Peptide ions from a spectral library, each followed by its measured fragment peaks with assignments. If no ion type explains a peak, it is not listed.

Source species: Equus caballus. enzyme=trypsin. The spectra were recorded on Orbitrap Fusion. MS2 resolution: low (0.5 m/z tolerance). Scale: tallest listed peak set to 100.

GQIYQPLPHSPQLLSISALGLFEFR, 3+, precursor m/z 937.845
451.3	9	y3
598.3	23	y4
599.3	6	y4 M+1
711.4	20	y5
712.6	7	y5 M+1
768.4	63	y6
769.4	23	y6 M+1
787.2	14	b14++
830.7	8	b15++
878.2	25	b16-H2O++
881.5	26	y7
882.5	18	y7 M+1
887.2	19	b16++
952.6	14	y8
957.1	15	b18-H2O++
966.2	27	b18++
1006.9	8	y18++
1022.8	100	b19++
1039.5	20	y9
1040.6	16	y9 M+1
1051.3	30	b20++
1098.7	6	b21-H2O++
1107.8	34	b21++
1111.9	30	y20++
1181.4	28	b22++
1239.7	9	y11
1245.9	19	b23++
1257.4	7	y22++
1319.2	6	b24++
Confidence: 0.99

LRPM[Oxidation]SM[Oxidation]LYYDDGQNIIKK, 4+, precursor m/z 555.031
253.2	15	b2-NH3
270.2	11	b2
374.7	32	b6++
400.7	11	y7++
431.4	43	b7++
453.2	14	y11+++
458.4	14	y8++
490.8	20	y12+++
512.8	15	b8++
515.9	14	y9++
597.5	73	y10++
650.2	78	y16+++
679.1	100	y11++
735.6	94	y12++
748.4	11	b6
852.6	11	y14++
Confidence: 0.99

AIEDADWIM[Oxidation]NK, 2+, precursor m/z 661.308
408.3	16	y3
500.3	15	b5
521.3	9	y4
569.4	83	y9++
587.4	14	a6
597.4	11	b6-H2O
615.4	21	b6
652.0	100	precursor-H2O++
801.4	10	b7
822.5	24	y6
914.5	15	b8
1008.5	17	y8
1061.5	8	b9
1137.6	16	y9
1138.5	11	y9 M+1
Confidence: 0.99